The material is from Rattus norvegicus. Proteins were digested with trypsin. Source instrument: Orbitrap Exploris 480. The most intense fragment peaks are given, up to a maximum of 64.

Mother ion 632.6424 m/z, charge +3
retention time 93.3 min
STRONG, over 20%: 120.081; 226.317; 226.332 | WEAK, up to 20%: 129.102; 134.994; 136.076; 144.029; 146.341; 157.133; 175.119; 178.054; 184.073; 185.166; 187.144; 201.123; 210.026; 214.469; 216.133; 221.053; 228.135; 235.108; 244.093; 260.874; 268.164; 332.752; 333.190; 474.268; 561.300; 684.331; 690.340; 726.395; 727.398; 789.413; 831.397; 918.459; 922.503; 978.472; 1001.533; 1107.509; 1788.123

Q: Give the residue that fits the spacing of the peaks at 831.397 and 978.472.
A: gap=147.075; residue=phenylalanine (F); residue mass=147.068

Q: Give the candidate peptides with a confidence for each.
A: RDPLSDFFEVESELGR - 0.99

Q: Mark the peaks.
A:
- 120.081: imm. F
- 175.119: y1
- 474.268: y4
- 561.300: y5
- 684.331: b6
- 690.340: y6
- 789.413: y7
- 831.397: b7
- 918.459: y8
- 978.472: b8
- 1107.509: b9